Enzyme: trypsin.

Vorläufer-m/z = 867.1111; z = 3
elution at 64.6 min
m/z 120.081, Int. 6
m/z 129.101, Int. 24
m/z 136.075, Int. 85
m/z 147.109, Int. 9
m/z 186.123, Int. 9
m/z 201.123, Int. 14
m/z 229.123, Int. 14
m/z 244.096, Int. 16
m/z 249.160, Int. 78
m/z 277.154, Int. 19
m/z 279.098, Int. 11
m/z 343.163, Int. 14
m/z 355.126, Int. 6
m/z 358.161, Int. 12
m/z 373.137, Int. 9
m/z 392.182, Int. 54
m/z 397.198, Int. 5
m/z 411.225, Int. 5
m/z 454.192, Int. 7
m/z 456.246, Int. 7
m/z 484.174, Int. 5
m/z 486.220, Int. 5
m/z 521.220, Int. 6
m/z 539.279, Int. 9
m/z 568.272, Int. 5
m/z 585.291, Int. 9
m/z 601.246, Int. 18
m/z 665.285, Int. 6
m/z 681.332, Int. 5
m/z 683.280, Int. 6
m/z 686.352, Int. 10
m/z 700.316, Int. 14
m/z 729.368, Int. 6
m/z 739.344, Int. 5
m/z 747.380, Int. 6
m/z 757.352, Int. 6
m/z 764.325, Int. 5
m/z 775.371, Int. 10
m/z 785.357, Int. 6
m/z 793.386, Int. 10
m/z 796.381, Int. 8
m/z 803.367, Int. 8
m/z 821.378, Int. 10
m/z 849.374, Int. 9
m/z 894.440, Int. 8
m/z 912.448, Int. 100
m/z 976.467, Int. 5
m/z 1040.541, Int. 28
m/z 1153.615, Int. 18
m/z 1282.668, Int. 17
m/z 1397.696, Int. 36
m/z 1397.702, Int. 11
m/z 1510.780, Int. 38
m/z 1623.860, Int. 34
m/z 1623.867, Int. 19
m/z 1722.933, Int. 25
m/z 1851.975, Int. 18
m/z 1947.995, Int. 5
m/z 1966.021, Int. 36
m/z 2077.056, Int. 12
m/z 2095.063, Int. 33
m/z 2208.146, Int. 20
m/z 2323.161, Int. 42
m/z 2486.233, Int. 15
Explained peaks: {"y3": 411.225, "y5": 539.279, "y6": 686.352, "y8": 912.448, "y9": 1040.541, "y11": 1282.668, "y12": 1397.696, "y13": 1510.780, "y14": 1623.860, "y15": 1722.933, "y16": 1851.975, "y17": 1966.021, "y18": 2095.063, "y19": 2208.146, "y20": 2323.161, "y21": 2486.233, "b2": 277.154, "b3": 392.182, "b8": 976.467, "y1-H2O": 129.101, "y8-H2O": 894.440, "y13-NH3++": 747.380, "y17-H2O": 1947.995, "y18-H2O": 2077.056, "a2": 249.160, "YD internal": 279.098, "NEV internal": 343.163, "ENE-H2O internal": 355.126, "DLE internal": 358.161, "ENE internal": 373.137, "NEVL internal": 456.246, "LENE internal": 486.220, "Imm-F": 120.081, "Imm-Y": 136.075}
Ranking:
1. IYDLENEVLIDELKPEFAGYTK 99%
Mass error: +0.4 ppm
Explained intensity: 75%
Bond coverage: 16 of 21
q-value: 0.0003
Measured neutral mass: 2598.311 Da